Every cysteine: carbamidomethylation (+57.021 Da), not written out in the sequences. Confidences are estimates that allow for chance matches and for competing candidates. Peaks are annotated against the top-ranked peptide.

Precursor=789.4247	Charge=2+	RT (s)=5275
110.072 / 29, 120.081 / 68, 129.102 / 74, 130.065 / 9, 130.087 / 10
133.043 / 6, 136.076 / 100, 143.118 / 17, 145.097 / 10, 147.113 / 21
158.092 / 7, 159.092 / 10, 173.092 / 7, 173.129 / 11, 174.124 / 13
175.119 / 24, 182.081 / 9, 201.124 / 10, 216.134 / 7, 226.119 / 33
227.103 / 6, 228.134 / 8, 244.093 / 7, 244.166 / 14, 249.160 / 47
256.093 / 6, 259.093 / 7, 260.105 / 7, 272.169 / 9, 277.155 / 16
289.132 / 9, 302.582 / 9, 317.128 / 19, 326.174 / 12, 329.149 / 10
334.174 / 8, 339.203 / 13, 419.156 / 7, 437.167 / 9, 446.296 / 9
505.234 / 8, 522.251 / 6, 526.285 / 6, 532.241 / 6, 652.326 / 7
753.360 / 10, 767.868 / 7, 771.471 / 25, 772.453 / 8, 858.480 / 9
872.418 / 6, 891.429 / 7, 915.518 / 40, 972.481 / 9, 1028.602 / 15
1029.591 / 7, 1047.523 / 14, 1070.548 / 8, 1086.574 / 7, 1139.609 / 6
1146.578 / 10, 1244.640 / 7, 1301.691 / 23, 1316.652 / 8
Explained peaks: y1-H2O 129.102, y1-NH3 130.087, imm Y 136.076, y1 147.113, a2 249.160, b2 277.155, internal PVE 326.174, b3 334.174, internal YGSE 437.167, y4 446.296, internal PVETV 526.285, b5-H2O 532.241, y7 771.471, y8 858.480, y9 915.518, y10 1028.602, y11-H2O 1139.609, y13 1301.691
Sequences that fit:
1. IYGSELGSPVETVVK - 99%
Mods: none
Calculated mass: 1576.8348 Da
Precursor mass error: +0.0 ppm
Matched intensity: 45%
Cleavages seen: 8 of 14
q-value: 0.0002
Source protein: Apolipophorin (GEV33_014302, A0A8J6LD42)
Taxon: Tenebrio molitor
Observed mass: 1576.835 Da
Order taken from the database: I1-Y2, S4-E5, P9-E11, T12-V14

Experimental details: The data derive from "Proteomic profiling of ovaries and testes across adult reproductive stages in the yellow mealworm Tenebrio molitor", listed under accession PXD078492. The sample is from Tenebrio molitor. Sample details: material: ovary; time: 1 days post-eclosion. For digestion, trypsin was used. Setup: Q Exactive HF, HCD.